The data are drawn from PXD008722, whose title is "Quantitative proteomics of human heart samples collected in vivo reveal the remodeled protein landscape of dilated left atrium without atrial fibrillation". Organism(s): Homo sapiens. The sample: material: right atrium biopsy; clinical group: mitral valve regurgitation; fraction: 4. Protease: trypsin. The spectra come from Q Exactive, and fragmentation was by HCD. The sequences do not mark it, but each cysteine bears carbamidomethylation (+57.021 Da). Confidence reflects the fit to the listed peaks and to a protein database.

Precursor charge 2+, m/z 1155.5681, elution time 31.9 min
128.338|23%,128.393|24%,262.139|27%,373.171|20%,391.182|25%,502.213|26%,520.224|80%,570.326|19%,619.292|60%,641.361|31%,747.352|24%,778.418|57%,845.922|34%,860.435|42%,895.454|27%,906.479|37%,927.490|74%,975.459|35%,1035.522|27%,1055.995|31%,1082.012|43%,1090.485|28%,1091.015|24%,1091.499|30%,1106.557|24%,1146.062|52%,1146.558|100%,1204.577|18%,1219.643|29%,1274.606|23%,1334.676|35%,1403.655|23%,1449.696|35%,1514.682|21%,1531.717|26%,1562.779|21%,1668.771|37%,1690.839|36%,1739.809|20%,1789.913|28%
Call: KALQEAHQQTLDDLQAEEDK - very high, 99%
Chemical formula: C96H156N28O38
Calculated mass: 2309.1135 Da
Precursor mass error: +3.5 ppm
Share of listed intensity explained: 38%
Bonds covered: 9 of 19
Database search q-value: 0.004
Stretches of unproven order: K1-A2, L3-E5, Q9-Q15, D19-K20
Matched peaks: 262.139 [y2], 373.171 [y3-H2O], 391.182 [y3], 502.213 [y4-H2O], 520.224 [y4], 570.326 [b5], 641.361 [b6], 778.418 [b7], 860.435 [b15++], 906.479 [b8], 1055.995 [y18++], 1146.558 [precursor-H2O++], 1514.682 [y13-H2O]